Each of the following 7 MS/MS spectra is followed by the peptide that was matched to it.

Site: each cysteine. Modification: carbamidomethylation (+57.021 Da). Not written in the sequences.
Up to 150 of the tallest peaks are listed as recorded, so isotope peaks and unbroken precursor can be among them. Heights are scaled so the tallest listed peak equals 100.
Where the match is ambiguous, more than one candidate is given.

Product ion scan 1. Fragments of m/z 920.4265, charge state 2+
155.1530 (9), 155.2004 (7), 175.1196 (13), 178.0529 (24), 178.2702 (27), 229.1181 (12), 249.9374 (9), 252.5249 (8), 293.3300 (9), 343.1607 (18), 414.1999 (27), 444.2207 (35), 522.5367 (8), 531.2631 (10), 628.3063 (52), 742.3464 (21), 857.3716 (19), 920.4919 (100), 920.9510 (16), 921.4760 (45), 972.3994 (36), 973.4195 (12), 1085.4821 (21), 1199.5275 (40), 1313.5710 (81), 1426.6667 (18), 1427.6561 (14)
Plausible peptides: {"VENALNNLDDNPSPGDR": "99%"}
Formula: C74H118N24O31; Monoisotopic mass: 1838.8395 Da; Matched intensity: 57%
Marked peaks: 1313.5710 y12; 628.3063 y6; 1199.5275 y11; 972.3994 y9; 444.2207 y4; 414.1999 b4; 742.3464 y7; 1085.4821 y10; 857.3716 y8; 343.1607 b3; 1426.6667 y13; 175.1196 y1; 229.1181 b2

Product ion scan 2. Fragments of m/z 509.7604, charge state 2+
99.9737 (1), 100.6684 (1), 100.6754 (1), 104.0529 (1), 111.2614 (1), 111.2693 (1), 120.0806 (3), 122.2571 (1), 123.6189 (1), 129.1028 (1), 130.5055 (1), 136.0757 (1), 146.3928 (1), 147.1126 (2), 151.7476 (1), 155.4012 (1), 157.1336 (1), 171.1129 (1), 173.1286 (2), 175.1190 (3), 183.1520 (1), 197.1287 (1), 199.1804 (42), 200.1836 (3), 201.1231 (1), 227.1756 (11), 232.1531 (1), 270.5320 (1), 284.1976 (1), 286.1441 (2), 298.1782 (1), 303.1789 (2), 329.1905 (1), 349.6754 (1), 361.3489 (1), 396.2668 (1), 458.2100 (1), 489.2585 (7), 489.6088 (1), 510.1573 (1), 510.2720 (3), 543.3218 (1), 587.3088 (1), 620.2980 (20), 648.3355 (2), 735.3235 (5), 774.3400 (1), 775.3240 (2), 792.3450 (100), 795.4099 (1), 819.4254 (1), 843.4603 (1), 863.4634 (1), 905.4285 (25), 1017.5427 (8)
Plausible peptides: {"LLGDMWQR": "99%"}
Formula: C45H71N13O12S; Monoisotopic mass: 1017.5066 Da; Matched intensity: 82%
Marked peaks: 792.3450 y6; 199.1804 a2; 905.4285 y7; 620.2980 y4; 227.1756 b2; 489.2585 y3; 735.3235 y5; 200.1836 a2 M+1; 175.1190 y1; 775.3240 y6-NH3; 303.1789 y2; 284.1976 b3; 774.3400 y6-H2O; 171.1129 internal LG; 104.0529 imm. M

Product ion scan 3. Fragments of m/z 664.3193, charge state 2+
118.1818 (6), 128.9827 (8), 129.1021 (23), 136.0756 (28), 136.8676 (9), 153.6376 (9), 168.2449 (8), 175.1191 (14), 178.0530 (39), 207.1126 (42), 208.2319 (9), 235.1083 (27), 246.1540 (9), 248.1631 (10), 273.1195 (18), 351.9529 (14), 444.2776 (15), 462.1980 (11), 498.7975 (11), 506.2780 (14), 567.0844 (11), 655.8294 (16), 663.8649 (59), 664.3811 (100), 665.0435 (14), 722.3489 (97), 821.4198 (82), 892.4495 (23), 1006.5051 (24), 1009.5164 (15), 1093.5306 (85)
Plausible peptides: {"YASNAVSESMIR": "99%"}
Formula: C55H90N16O20S; Monoisotopic mass: 1326.6238 Da; Matched intensity: 54%
Marked peaks: 722.3489 y6; 1093.5306 y10; 821.4198 y7; 207.1126 a2; 136.0756 imm. Y; 235.1083 b2; 1006.5051 y9; 892.4495 y8; 273.1195 internal ASN; 506.2780 y4; 175.1191 y1

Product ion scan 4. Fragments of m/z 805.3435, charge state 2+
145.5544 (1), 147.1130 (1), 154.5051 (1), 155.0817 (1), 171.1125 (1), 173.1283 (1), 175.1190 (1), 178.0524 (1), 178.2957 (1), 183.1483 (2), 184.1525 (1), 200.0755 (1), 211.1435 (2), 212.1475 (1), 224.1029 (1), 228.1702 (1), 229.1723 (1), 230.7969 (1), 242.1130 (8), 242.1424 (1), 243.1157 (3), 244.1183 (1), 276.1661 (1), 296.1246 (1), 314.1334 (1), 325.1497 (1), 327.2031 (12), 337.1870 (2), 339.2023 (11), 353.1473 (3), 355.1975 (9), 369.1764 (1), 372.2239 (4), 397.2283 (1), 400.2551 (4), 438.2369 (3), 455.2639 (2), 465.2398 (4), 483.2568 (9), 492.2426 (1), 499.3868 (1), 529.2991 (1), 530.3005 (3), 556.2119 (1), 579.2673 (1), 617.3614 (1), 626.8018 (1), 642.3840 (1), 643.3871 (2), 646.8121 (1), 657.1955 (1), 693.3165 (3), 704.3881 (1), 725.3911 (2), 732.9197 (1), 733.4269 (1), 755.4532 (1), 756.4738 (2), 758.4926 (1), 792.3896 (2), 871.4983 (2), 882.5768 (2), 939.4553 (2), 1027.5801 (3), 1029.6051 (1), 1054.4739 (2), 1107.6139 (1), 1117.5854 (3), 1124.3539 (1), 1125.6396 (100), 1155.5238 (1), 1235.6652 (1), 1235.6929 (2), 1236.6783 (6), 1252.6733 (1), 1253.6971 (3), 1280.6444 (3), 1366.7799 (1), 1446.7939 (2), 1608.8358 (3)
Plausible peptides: {"[-17.0265]-QMDPTDFVNSSETR": "90%"}
Formula: C66H100N18O27S; Monoisotopic mass: 1608.6726 Da; Matched intensity: 5%
Marked peaks: 693.3165 y6; 939.4553 y8; 792.3896 y7; 1054.4739 y9; 175.1190 y1; 626.8018 y11++; 492.2426 y4; 579.2673 y5; 556.2119 b5; 1155.5238 y10; 276.1661 y2

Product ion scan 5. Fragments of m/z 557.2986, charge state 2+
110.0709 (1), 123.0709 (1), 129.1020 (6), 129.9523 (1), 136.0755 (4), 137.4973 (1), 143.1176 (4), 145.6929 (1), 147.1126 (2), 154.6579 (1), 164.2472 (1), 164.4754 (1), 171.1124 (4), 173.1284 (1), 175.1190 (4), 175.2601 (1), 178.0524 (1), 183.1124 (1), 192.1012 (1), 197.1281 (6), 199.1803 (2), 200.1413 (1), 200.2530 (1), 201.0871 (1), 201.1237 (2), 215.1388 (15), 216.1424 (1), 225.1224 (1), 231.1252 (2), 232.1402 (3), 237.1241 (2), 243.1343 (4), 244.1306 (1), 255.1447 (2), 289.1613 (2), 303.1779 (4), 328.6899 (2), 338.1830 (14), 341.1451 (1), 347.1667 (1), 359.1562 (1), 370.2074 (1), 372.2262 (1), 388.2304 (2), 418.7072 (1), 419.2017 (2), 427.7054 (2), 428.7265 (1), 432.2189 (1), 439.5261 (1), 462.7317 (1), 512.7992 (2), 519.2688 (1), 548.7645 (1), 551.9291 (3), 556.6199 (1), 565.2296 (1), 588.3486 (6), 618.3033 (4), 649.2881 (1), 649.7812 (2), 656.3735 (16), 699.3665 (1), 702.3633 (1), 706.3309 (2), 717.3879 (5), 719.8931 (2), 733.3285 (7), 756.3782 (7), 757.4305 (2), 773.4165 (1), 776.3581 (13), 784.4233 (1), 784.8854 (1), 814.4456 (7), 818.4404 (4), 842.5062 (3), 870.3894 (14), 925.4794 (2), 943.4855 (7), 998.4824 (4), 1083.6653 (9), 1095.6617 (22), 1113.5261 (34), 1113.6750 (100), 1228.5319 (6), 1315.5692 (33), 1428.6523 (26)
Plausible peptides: {"VAEGTPLVDGR": "90%"}
Formula: C47H80N14O17; Monoisotopic mass: 1112.5826 Da; Matched intensity: 11%
Marked peaks: 656.3735 y6; 943.4855 y9; 814.4456 y8; 175.1190 y1; 171.1124 b2; 143.1176 a2; 232.1402 y2; 328.6899 y6++; 925.4794 y9-H2O; 347.1667 y3; 370.2074 y7-H2O++

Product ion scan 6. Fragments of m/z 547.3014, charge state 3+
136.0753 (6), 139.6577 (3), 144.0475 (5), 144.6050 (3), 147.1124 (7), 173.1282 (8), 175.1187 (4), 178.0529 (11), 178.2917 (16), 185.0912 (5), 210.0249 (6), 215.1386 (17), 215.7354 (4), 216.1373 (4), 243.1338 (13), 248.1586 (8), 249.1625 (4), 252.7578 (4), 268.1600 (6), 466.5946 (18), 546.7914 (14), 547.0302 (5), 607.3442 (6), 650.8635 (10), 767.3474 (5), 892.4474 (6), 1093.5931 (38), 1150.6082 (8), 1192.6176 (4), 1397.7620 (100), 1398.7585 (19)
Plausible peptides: {"LEPSLEERPIVETK": "90%"}
Formula: C72H122N18O25; Monoisotopic mass: 1638.8829 Da; Matched intensity: 55%
Marked peaks: 1397.7620 y12; 1398.7585 y12 M+1; 466.5946 y12+++; 215.1386 a2; 243.1338 b2; 650.8635 y11++; 248.1586 y2; 147.1124 y1; 607.3442 y10++; 185.0912 internal PS

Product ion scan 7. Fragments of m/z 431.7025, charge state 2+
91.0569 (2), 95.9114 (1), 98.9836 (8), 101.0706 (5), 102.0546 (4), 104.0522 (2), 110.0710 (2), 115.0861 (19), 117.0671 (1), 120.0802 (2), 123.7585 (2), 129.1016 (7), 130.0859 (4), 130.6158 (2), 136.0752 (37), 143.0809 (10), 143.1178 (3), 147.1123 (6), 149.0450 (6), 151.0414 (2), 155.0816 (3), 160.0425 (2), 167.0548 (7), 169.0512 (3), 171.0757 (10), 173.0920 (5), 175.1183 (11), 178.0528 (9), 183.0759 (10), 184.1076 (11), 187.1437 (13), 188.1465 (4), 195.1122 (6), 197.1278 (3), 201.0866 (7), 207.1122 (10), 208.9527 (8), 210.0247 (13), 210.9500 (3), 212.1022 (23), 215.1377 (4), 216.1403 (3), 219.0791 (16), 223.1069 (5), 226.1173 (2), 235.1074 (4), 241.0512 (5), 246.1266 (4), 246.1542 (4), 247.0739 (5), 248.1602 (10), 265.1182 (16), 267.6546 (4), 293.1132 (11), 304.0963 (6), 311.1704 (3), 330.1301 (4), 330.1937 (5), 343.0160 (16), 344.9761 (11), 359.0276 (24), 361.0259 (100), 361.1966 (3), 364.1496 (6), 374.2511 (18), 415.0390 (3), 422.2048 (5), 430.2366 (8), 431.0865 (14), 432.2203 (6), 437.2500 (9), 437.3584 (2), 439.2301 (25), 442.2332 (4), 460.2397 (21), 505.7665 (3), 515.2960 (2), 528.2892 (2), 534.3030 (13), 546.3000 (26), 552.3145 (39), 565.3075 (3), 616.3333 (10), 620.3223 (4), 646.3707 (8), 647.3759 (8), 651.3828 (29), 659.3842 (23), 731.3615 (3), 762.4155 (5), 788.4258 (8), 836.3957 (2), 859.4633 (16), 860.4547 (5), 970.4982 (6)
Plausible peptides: {"DMGVPDTK": "90%"}
Formula: C35H59N9O14S; Monoisotopic mass: 861.3902 Da; Matched intensity: 10%
Marked peaks: 460.2397 y4; 219.0791 a2; 248.1602 y2; 616.3333 y6; 129.1016 y1-H2O; 147.1123 y1; 304.0963 b3; 247.0739 b2; 130.0859 y1-NH3; 442.2332 y4-H2O; 104.0522 imm. M

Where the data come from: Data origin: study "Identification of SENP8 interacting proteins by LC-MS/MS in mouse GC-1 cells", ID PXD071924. The sample was sourced from Mus musculus. Anti-Flag immunoprecipitation from transfected GC-1 cell lysates, SDS-PAGE, in-gel reduction, alkylation and tryptic digestion, C18 StageTip cleanup; nanoLC (Easy-nLC 1200) on Orbitrap Fusion Lumos, data-dependent HCD, label-free quantification. Protein digestion was performed with trypsin. The mass spectrometer used for acquisition was Orbitrap Fusion Lumos. Charge deconvolution was applied to those fragments whose charge was readable.